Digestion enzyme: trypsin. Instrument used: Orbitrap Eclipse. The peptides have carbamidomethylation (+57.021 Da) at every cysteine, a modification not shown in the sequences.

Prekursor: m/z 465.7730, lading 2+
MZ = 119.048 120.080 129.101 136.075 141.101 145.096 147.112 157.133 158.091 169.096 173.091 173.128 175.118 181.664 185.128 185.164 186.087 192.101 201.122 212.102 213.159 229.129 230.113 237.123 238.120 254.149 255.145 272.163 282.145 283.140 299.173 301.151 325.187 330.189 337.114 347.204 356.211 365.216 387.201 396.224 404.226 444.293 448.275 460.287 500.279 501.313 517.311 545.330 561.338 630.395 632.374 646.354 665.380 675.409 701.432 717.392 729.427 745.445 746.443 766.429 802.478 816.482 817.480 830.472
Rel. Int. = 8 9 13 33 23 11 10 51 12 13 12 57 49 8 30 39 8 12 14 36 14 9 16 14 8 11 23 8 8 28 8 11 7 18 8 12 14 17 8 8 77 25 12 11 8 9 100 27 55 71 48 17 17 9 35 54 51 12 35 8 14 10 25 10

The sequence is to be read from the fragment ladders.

A neutral mass of 929.531 Da follows from the precursor at m/z 465.7730 with charge 2+.

y ladder, read from the C-terminal end, beginning with water plus a proton (19.018):
y1 175.118: +156.100 = R
y3 347.204: +172.086 = a gap that may be A + T (this step gives no order)
y4 404.226: +57.022 = G
y5 517.311: +113.085 = L/I
y6 630.395: +113.084 = L/I
y7 701.432: +71.037 = A
y8 802.478: +101.046 = T
Delta (MH+ - last y): 128.06 = a gap that may be Q, or A + G (this step gives no order)

b ions: N-terminus first, starting mass one proton (1.007):
b 230.113: +229.106 = a gap that may be Q + T (this step gives no order)
b 301.151: +71.038 = A

So far the sequence reads {128.06}TALLG{172.086}R, with masses in place of the unread parts. L = Leu or Ile.

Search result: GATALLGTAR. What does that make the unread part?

Gap 128.06 -> GA (128.059)
Gap 172.086 -> TA (172.085)
The peptide's calculated mass is 929.529 Da.

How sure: 0.99
Annotation: y1-NH3 (158.091); y1 (175.118); b3-H2O (212.102); y2-NH3 (229.129); b3 (230.113); b4-H2O (283.140); b4 (301.151); y3 (347.204); y4-NH3 (387.201); b5-H2O (396.224); y4 (404.226); y5-NH3 (500.279); y5 (517.311); y6 (630.395); y7 (701.432); y8 (802.478)
Probable second peptide in the scan: LASLPTTVK, charge 2, m/z 465.29; its peaks: y1 (147.112); b2 (185.128); b3 (272.163); y4 (448.275); y5 (545.330); y7 (745.445); y8 (816.482)